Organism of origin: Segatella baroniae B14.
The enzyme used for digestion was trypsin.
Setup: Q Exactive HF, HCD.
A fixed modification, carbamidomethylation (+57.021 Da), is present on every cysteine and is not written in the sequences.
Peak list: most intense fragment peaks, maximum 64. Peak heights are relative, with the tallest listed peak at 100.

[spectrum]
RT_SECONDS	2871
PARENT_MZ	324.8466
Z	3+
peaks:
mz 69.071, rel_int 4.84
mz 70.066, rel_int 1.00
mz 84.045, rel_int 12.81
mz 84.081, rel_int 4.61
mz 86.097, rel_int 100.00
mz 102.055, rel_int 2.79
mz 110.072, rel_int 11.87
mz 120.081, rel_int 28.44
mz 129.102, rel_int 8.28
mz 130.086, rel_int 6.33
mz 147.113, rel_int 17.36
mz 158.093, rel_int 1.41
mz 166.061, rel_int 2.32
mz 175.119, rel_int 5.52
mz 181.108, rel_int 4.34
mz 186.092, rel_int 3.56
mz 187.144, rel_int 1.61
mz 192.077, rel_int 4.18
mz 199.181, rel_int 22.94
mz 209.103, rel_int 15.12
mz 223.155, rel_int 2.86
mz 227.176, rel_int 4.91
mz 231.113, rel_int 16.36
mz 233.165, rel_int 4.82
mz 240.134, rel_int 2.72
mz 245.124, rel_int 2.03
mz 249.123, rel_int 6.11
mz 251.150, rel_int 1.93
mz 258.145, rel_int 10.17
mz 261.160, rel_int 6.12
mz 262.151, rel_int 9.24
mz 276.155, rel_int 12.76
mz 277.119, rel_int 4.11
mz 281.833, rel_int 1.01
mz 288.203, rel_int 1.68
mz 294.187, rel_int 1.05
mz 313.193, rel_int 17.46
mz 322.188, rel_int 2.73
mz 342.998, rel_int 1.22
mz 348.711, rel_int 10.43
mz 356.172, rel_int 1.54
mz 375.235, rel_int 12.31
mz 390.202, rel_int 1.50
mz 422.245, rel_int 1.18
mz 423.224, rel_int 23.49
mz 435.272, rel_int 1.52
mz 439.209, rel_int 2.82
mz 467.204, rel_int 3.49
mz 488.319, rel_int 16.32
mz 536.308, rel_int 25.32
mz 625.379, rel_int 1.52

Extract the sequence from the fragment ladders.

Precursor record: m/z 324.8466 | charge 3+ | neutral mass 971.518 Da.

y ladder, read from the C-terminal end, beginning with water plus a proton (19.018):
y1 175.119: +156.101 = R
y2 262.151: +87.032 = S
y3 375.235: +113.084 = L/I
y4 488.319: +113.084 = L/I
y5 625.379: +137.060 = H
From the final y ion to the full peptide (MH+): 347.15 = residues left unassigned

Combined: [347.15]HLLSR. These steps give only the mass of each gap. Mass does not tell L from I, so L stands for either.

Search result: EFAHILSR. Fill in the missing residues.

EFA accounts for the 347.15 gap (calc. 347.148).
Its calculated mass is 971.519 Da, and the precursor gives 971.518.

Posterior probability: 99%
Annotated peaks: E-H2O immonium (84.045), L/I immonium (86.097), a1 (102.055), H immonium (110.072), F immonium (120.081), y1-NH3 (158.093), y1 (175.119), int. AH-CO (181.108), int. IL-CO (199.181), int. AH (209.103), int. HI-CO (223.155), int. IL (227.176), y2-NH3 (245.124), a2 (249.123), int. HI (251.150), y2 (262.151), b2 (277.119), y7^3 (281.833), y5^2 (313.193), int. AHI (322.188), y6^2 (348.711), int. FAH (356.172), y3 (375.235), y7^2 (422.245), int. AHIL (435.272), b4-H2O (467.204), y4 (488.319), y5 (625.379)